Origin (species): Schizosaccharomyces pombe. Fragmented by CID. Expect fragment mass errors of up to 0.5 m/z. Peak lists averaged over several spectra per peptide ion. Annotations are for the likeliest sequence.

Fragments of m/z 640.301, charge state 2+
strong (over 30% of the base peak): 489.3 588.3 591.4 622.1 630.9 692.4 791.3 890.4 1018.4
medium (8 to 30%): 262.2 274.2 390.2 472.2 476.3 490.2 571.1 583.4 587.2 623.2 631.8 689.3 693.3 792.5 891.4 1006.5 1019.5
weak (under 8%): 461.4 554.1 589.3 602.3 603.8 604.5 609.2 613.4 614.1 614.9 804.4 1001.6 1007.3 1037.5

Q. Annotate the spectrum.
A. [(274.2, "y2"), (476.3, "y4"), (591.4, "y5"), (692.4, "y6"), (791.3, "y7"), (890.4, "y8"), (1018.4, "y9"), (583.4, "y10++"), (262.2, "b2"), (390.2, "b3"), (489.3, "b4"), (588.3, "b5"), (689.3, "b6"), (804.4, "b7"), (1006.5, "b9"), (1001.6, "y9-NH3"), (472.2, "b4-NH3"), (461.4, "a4"), (630.9, "prec-H2O++"), (490.2, "b4 isotope"), (589.3, "b5 isotope"), (693.3, "y6 isotope"), (1019.5, "y9 isotope")]

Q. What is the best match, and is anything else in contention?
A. NM(ox)QVVTDSDVR
Match confidence: 99%

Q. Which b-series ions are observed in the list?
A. b2, b3, b4, b5, b6, b7 and b9.